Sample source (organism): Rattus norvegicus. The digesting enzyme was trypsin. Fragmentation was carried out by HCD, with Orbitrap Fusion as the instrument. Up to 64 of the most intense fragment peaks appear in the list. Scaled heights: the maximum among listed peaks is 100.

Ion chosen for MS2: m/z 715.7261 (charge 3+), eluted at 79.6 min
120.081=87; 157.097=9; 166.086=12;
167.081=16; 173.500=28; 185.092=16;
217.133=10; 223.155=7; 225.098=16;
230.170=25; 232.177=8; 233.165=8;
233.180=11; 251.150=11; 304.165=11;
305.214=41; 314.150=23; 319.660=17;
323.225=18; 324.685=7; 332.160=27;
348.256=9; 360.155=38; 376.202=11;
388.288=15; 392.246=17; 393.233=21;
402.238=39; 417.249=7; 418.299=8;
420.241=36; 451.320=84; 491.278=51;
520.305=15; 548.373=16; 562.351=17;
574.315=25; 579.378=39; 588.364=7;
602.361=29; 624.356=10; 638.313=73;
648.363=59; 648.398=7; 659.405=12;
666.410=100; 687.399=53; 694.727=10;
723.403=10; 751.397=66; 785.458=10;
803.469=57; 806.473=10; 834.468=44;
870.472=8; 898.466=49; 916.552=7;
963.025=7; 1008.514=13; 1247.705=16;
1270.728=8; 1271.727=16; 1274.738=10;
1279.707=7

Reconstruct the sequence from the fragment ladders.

The 3+ precursor ion, m/z 715.7261, has neutral mass 2144.156 Da.

The y-ion series, read from the C-terminus, with a start of 19.018 (water plus a proton):
y1 451.320: +432.302 = K(+304.21)
y2 579.378: +128.058 = Q
y3 666.410: +87.032 = S
y4 803.469: +137.059 = H
y5 916.552: +113.083 = L/I
y(n) 1247.705: +331.153 = a gap that this step does not resolve
Subtract the last y ion from the whole peptide (MH+): 897.46 = a gap that this step does not resolve

b series, read from the N-terminus, starting from a proton (1.007):
b1 420.241: +419.234 = D with the terminal +304.21
b2 491.278: +71.037 = A
b3 638.313: +147.035 = M(+15.99)
b4 751.397: +113.084 = L/I
b5 898.466: +147.069 = F

These singly charged ions give only part of the sequence: [+304.2071]-DAM[+15.9949]LF(331.153 Da)LHSQK[+304.2071]. Leu and Ile weigh the same, so both are written L.

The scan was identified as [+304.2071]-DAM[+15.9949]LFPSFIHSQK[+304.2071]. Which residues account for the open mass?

The gap of 331.153 is PSF, calculated 331.153.
Peptide mass: 2144.159 Da (calculated).

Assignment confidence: 0.99
Interpreted peaks:
120.081	Imm-F
157.097	internal-PS-CO
167.081	internal-PS-H2O
185.092	internal-PS
223.155	internal-IH-CO
225.098	internal-HS
251.150	internal-IH
305.214	whole tag
314.150	internal-FPS-H2O
332.160	internal-FPS
392.246	a_1
393.233	y_4-H2O++
402.238	y_4++
420.241	b_1
451.320	y_1
491.278	b_2
562.351	y_2-NH3
574.315	b_3-CH4SO
579.378	y_2
624.356	y_8++
638.313	b_3
648.398	y_3-H2O
666.410	y_3
687.399	b_4-CH4SO
723.403	a_4
751.397	b_4
785.458	y_4-H2O
803.469	y_4
834.468	b_5-CH4SO
870.472	a_5
898.466	b_5
916.552	y_5
1247.705	y_8